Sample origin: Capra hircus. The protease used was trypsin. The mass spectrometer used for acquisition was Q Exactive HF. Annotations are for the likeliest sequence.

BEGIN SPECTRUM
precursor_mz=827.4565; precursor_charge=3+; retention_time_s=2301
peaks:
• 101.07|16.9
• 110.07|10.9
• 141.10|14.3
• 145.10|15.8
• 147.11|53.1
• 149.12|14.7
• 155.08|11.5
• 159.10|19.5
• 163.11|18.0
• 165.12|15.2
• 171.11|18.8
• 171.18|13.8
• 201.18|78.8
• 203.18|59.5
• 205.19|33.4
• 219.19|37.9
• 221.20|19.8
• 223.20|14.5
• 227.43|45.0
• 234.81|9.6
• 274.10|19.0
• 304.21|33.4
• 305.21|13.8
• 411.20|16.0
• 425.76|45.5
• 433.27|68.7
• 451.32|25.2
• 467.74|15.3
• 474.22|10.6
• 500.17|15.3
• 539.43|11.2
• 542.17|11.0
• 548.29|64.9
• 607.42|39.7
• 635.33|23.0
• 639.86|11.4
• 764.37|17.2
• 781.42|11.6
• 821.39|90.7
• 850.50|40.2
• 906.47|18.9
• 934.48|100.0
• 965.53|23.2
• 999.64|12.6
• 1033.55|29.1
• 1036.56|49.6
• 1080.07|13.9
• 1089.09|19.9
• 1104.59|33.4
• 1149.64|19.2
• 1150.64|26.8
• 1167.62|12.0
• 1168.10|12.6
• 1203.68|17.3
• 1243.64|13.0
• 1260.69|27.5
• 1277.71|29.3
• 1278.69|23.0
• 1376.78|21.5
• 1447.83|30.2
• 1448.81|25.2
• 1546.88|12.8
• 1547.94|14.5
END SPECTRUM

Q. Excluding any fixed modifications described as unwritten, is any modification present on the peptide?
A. Yes, this peptide carries an iTRAQ 8-plex tag on the N-terminus and an iTRAQ 8-plex tag on K17.

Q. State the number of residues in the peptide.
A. 17 amino acid residues.

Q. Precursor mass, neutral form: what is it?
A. 2479.348 Da, where the mass equals 3 times (m/z − 1.00728).

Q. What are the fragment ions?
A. [(101.07, "imm Q"), (171.11, "int GL"), (274.10, "int SEG"), (304.21, "y2 2+"), (425.76, "y4 2+"), (433.27, "b1"), (451.32, "y1"), (548.29, "b2"), (607.42, "y2"), (635.33, "b3"), (764.37, "b4"), (821.39, "b5"), (850.50, "y4"), (906.47, "a6"), (934.48, "b6"), (965.53, "y5"), (1033.55, "b7"), (1036.56, "y6"), (1104.59, "b8"), (1149.64, "y7"), (1150.64, "y7 13C"), (1260.69, "y8-NH3"), (1277.71, "y8"), (1376.78, "y9"), (1447.83, "y10"), (1546.88, "y11")]

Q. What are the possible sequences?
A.
#1 [+304.2054]-QDSEGLVAVQLADQDRK[+304.2054] - 0.99

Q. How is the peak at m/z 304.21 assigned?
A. The m/z 304.21 peak is y2 2+, meaning the last 2 residues (RK), charge 2+.

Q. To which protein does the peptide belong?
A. Complement factor I (CFI, A0A452DTU9), residues 195 to 211.